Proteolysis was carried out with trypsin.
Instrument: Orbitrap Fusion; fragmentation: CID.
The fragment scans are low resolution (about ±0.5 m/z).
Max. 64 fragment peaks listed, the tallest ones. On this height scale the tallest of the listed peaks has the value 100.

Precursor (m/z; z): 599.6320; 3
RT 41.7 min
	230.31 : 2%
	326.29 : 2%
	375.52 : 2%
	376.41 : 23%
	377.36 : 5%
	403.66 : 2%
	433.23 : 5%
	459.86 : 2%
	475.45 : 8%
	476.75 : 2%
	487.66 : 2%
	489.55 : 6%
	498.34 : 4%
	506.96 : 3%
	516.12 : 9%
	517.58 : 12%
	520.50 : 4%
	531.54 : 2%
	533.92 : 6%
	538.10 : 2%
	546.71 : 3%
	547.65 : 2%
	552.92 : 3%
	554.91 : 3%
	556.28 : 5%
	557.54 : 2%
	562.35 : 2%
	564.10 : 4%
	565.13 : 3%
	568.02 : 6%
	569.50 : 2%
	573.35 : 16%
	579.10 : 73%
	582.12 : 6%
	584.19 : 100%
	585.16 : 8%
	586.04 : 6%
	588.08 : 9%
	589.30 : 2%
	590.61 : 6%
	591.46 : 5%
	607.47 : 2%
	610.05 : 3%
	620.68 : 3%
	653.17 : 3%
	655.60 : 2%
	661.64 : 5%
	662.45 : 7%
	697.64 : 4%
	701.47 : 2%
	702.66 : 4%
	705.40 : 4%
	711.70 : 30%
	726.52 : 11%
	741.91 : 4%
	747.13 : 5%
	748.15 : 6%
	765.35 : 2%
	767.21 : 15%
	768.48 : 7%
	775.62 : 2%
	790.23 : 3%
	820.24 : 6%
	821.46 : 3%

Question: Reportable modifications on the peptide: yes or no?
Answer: Yes. Modification list: a TMT 6/10/11-plex tag on the N-terminus, oxidation on M1, carbamidomethylation on C4 and a TMT 6/10/11-plex tag on K11.

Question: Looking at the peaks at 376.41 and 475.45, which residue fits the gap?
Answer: The step is 99.04; valine (V) has residue mass 99.07 and matches it.

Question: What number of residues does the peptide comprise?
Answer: Number of residues: 11.

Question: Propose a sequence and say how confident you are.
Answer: [+229.1629]-M[+15.9949]ETC[+57.0215]PLDDDVK[+229.1629]
How sure: very strong, 99%

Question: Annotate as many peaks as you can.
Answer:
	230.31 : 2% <unassigned>
	326.29 : 2% <unassigned>
	375.52 : 2% <unassigned>
	376.41 : 23% <y1>
	377.36 : 5% <unassigned>
	403.66 : 2% <unassigned>
	433.23 : 5% <unassigned>
	459.86 : 2% <unassigned>
	475.45 : 8% <y2>
	476.75 : 2% <unassigned>
	487.66 : 2% <unassigned>
	489.55 : 6% <unassigned>
	498.34 : 4% <unassigned>
	506.96 : 3% <unassigned>
	516.12 : 9% <y7(2+)>
	517.58 : 12% <unassigned>
	520.50 : 4% <unassigned>
	531.54 : 2% <unassigned>
	533.92 : 6% <unassigned>
	538.10 : 2% <unassigned>
	546.71 : 3% <unassigned>
	547.65 : 2% <unassigned>
	552.92 : 3% <unassigned>
	554.91 : 3% <unassigned>
	556.28 : 5% <unassigned>
	557.54 : 2% <unassigned>
	562.35 : 2% <unassigned>
	564.10 : 4% <unassigned>
	565.13 : 3% <unassigned>
	568.02 : 6% <unassigned>
	569.50 : 2% <unassigned>
	573.35 : 16% <y3-NH3>
	579.10 : 73% <a3>
	582.12 : 6% <unassigned>
	584.19 : 100% <unassigned>
	585.16 : 8% <unassigned>
	586.04 : 6% <unassigned>
	588.08 : 9% <unassigned>
	589.30 : 2% <unassigned>
	590.61 : 6% <unassigned>
	591.46 : 5% <unassigned>
	607.47 : 2% <unassigned>
	610.05 : 3% <unassigned>
	620.68 : 3% <unassigned>
	653.17 : 3% <unassigned>
	655.60 : 2% <unassigned>
	661.64 : 5% <unassigned>
	662.45 : 7% <unassigned>
	697.64 : 4% <unassigned>
	701.47 : 2% <unassigned>
	702.66 : 4% <unassigned>
	705.40 : 4% <y4>
	711.70 : 30% <b10(2+)>
	726.52 : 11% <unassigned>
	741.91 : 4% <unassigned>
	747.13 : 5% <unassigned>
	748.15 : 6% <unassigned>
	765.35 : 2% <unassigned>
	767.21 : 15% <b4>
	768.48 : 7% <unassigned>
	775.62 : 2% <unassigned>
	790.23 : 3% <unassigned>
	820.24 : 6% <unassigned>
	821.46 : 3% <unassigned>